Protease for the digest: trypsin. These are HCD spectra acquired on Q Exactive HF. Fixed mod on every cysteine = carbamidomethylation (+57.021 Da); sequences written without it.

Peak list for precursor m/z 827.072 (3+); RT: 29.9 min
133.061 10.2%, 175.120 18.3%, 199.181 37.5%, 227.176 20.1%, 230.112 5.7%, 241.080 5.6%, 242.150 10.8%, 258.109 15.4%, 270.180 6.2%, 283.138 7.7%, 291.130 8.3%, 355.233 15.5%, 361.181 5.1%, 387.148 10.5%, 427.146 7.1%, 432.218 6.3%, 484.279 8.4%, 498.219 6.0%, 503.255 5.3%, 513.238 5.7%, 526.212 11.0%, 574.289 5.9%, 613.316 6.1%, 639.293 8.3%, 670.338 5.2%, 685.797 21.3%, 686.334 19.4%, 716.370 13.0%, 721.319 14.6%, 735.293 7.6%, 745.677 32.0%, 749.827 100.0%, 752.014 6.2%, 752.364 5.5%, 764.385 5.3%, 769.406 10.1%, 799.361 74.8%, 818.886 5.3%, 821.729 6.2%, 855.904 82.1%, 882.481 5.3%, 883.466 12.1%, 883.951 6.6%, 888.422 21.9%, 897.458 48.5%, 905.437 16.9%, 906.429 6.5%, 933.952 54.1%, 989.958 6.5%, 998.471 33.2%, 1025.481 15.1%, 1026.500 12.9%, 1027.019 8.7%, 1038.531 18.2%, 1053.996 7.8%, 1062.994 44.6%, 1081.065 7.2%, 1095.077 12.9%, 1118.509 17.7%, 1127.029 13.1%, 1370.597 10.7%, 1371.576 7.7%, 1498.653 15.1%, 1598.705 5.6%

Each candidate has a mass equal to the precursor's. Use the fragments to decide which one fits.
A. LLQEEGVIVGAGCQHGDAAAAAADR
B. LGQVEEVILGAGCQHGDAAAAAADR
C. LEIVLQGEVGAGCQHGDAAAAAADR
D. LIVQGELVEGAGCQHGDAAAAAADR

(A)

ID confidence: very strong
Marked peaks:
175.120,y1
199.181,a2
227.176,b2
230.112,internal QE-CO
242.150,internal LQ
258.109,internal QE
270.180,internal GVI
355.233,b3
361.181,y3
432.218,y4
484.279,b4
503.255,y5
513.238,y11^2
574.289,y6
613.316,b5
670.338,b6
685.797,y14^2
716.370,y8
721.319,y15^2
749.827,y16^2
769.406,b7
799.361,y17^2
855.904,y18^2
882.481,b8
888.422,y10
905.437,y19^2
933.952,y20^2
989.958,y21-NH3^2
998.471,y21^2
1025.481,y11
1053.996,y22-H2O^2
1062.994,y22^2
1118.509,y23-NH3^2
1127.029,y23^2
1370.597,y14
1498.653,y16